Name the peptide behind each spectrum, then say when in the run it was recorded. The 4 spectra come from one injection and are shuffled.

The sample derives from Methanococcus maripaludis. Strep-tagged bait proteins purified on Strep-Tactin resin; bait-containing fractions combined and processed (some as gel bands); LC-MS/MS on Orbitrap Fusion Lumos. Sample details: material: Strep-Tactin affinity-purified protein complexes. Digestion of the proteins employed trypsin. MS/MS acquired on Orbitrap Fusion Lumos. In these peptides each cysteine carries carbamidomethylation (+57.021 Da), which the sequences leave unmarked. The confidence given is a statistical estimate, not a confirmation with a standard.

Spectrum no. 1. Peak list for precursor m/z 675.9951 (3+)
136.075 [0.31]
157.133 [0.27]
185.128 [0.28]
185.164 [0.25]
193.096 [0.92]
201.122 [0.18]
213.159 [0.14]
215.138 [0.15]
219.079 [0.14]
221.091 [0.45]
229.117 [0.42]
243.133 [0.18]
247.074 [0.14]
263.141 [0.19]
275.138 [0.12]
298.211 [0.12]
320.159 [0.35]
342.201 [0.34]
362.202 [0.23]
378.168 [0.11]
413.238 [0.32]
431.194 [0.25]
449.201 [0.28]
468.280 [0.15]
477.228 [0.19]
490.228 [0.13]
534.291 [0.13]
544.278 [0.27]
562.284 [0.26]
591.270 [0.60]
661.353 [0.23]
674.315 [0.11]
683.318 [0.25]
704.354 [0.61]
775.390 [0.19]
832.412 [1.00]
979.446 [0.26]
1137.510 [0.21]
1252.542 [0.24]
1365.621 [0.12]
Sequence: GYVELVLDGTM(+15.99)GAINDSQK
Chance of being right: 99%
Annotated peaks:
136.075 [0.31] [immonium Y]
157.133 [0.27] [internal-AI-CO]
185.128 [0.28] [internal-AI]
185.164 [0.25] [internal-LV-CO]
193.096 [0.92] [a2+]
201.122 [0.18] [internal-VE-CO]
213.159 [0.14] [internal-LV]
215.138 [0.15] [internal-EL-CO]
219.079 [0.14] [?]
221.091 [0.45] [b2+]
229.117 [0.42] [internal-VE]
243.133 [0.18] [internal-EL]
247.074 [0.14] [?]
263.141 [0.19] [?]
275.138 [0.12] [?]
298.211 [0.12] [?]
320.159 [0.35] [b3+]
342.201 [0.34] [internal-VEL]
362.202 [0.23] [y3+]
378.168 [0.11] [?]
413.238 [0.32] [?]
431.194 [0.25] [b4-H2O+]
449.201 [0.28] [b4+]
468.280 [0.15] [?]
477.228 [0.19] [y4+]
490.228 [0.13] [y9++]
534.291 [0.13] [a5+]
544.278 [0.27] [b5-H2O+]
562.284 [0.26] [b5+]
591.270 [0.60] [y5+]
661.353 [0.23] [b6+]
674.315 [0.11] [y13-H2O++]
683.318 [0.25] [y13++]
704.354 [0.61] [y6+]
775.390 [0.19] [y7+]
832.412 [1.00] [y8+]
979.446 [0.26] [y9+]
1137.510 [0.21] [y11+]
1252.542 [0.24] [y12+]
1365.621 [0.12] [y13+]
Eluted at 66.9 min

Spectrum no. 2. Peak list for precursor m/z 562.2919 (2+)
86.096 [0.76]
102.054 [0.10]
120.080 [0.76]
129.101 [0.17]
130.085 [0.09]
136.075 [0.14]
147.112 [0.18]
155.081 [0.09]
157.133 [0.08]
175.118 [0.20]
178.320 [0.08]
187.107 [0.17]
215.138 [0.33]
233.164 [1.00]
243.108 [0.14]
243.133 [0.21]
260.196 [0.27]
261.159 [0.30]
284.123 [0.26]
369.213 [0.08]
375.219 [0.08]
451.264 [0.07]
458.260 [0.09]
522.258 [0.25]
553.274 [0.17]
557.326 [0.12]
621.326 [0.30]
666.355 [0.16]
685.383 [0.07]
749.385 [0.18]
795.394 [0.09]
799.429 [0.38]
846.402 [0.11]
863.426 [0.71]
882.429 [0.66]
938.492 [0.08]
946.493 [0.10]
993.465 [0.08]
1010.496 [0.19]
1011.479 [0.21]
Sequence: LFNQVM(+15.99)DLK
Chance of being right: 99%
Annotated peaks:
86.096 [0.76] [immonium L/I]
102.054 [0.10] [?]
120.080 [0.76] [immonium F]
129.101 [0.17] [y1-H2O+]
130.085 [0.09] [y1-NH3+]
136.075 [0.14] [?]
147.112 [0.18] [y1+]
155.081 [0.09] [?]
157.133 [0.08] [?]
175.118 [0.20] [?]
178.320 [0.08] [?]
187.107 [0.17] [?]
215.138 [0.33] [?]
233.164 [1.00] [a2+]
243.108 [0.14] [internal-NQ]
243.133 [0.21] [?]
260.196 [0.27] [y2+]
261.159 [0.30] [b2+]
284.123 [0.26] [?]
369.213 [0.08] [?]
375.219 [0.08] [y3+]
451.264 [0.07] [?]
458.260 [0.09] [y4-CH4SO+]
522.258 [0.25] [y4+]
553.274 [0.17] [?]
557.326 [0.12] [y5-CH4SO+]
621.326 [0.30] [y5+]
666.355 [0.16] [?]
685.383 [0.07] [y6-CH4SO+]
749.385 [0.18] [y6+]
795.394 [0.09] [?]
799.429 [0.38] [y7-CH4SO+]
846.402 [0.11] [y7-NH3+]
863.426 [0.71] [y7+]
882.429 [0.66] [?]
938.492 [0.08] [?]
946.493 [0.10] [y8-CH4SO+]
993.465 [0.08] [y8-NH3+]
1010.496 [0.19] [y8+]
1011.479 [0.21] [?]
Eluted at 45.2 min

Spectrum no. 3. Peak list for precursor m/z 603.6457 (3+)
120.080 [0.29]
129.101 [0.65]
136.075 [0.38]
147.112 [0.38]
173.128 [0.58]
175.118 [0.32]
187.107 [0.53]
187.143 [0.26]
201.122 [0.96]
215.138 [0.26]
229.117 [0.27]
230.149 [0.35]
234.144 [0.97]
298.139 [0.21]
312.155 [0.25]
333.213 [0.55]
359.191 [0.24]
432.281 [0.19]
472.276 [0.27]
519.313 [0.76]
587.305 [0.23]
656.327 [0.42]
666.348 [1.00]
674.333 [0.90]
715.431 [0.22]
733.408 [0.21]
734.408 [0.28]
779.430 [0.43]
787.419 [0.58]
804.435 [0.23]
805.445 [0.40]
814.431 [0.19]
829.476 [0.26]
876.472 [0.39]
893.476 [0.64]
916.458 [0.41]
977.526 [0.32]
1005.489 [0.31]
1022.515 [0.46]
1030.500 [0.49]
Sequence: TKEIDSIENLM(+15.99)SVVSK
Chance of being right: 99%
Annotated peaks:
120.080 [0.29] [?]
129.101 [0.65] [y1-H2O+]
136.075 [0.38] [?]
147.112 [0.38] [y1+]
173.128 [0.58] [internal-SI-CO]
175.118 [0.32] [?]
187.107 [0.53] [internal-SV]
187.143 [0.26] [?]
201.122 [0.96] [internal-SI]
215.138 [0.26] [?]
229.117 [0.27] [internal-ID]
230.149 [0.35] [b2+]
234.144 [0.97] [y2+]
298.139 [0.21] [?]
312.155 [0.25] [?]
333.213 [0.55] [y3+]
359.191 [0.24] [b3+]
432.281 [0.19] [y4+]
472.276 [0.27] [b4+]
519.313 [0.76] [y5+]
587.305 [0.23] [b5+]
656.327 [0.42] [b6-H2O+]
666.348 [1.00] [y6+]
674.333 [0.90] [b6+]
715.431 [0.22] [y7-CH4SO+]
733.408 [0.21] [?]
734.408 [0.28] [?]
779.430 [0.43] [y7+]
787.419 [0.58] [b7+]
804.435 [0.23] [?]
805.445 [0.40] [?]
814.431 [0.19] [?]
829.476 [0.26] [y8-CH4SO+]
876.472 [0.39] [?]
893.476 [0.64] [y8+]
916.458 [0.41] [b8+]
977.526 [0.32] [?]
1005.489 [0.31] [y9-NH3+]
1022.515 [0.46] [y9+]
1030.500 [0.49] [b9+]
Eluted at 55.8 min

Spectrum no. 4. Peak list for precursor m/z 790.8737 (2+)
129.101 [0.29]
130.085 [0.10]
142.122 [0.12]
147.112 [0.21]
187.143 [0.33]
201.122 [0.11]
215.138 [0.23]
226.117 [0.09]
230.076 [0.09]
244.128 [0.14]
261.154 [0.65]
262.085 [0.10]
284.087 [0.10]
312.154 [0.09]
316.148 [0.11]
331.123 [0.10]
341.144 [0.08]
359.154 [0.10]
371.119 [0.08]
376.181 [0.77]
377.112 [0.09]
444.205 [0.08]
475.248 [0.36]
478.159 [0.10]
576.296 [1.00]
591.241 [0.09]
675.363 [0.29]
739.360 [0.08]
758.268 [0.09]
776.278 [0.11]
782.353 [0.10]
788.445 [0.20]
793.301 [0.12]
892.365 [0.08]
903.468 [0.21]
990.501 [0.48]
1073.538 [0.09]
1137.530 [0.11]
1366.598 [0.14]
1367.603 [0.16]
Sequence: ITDNM(+15.99)SDLVTVDNK
Chance of being right: 99%
Annotated peaks:
129.101 [0.29] [y1-H2O+]
130.085 [0.10] [y1-NH3+]
142.122 [0.12] [?]
147.112 [0.21] [y1+]
187.143 [0.33] [a2+]
201.122 [0.11] [internal-VT]
215.138 [0.23] [b2+]
226.117 [0.09] [?]
230.076 [0.09] [internal-DN]
244.128 [0.14] [y2-NH3+]
261.154 [0.65] [y2+]
262.085 [0.10] [internal-NM(+15.99)]
284.087 [0.10] [?]
312.154 [0.09] [b3-H2O+]
316.148 [0.11] [internal-SDL]
331.123 [0.10] [internal-TDN]
341.144 [0.08] [?]
359.154 [0.10] [y3-NH3+]
371.119 [0.08] [?]
376.181 [0.77] [y3+]
377.112 [0.09] [internal-DNM(+15.99)]
444.205 [0.08] [b4+]
475.248 [0.36] [y4+]
478.159 [0.10] [internal-TDNM(+15.99)]
576.296 [1.00] [y5+]
591.241 [0.09] [b5+]
675.363 [0.29] [y6+]
739.360 [0.08] [?]
758.268 [0.09] [?]
776.278 [0.11] [b7-NH3+]
782.353 [0.10] [precursor-NH3++]
788.445 [0.20] [y7+]
793.301 [0.12] [b7+]
892.365 [0.08] [?]
903.468 [0.21] [y8+]
990.501 [0.48] [y9+]
1073.538 [0.09] [y10-CH4SO+]
1137.530 [0.11] [y10+]
1366.598 [0.14] [y12+]
1367.603 [0.16] [y12+ M+1]
Eluted at 36.0 min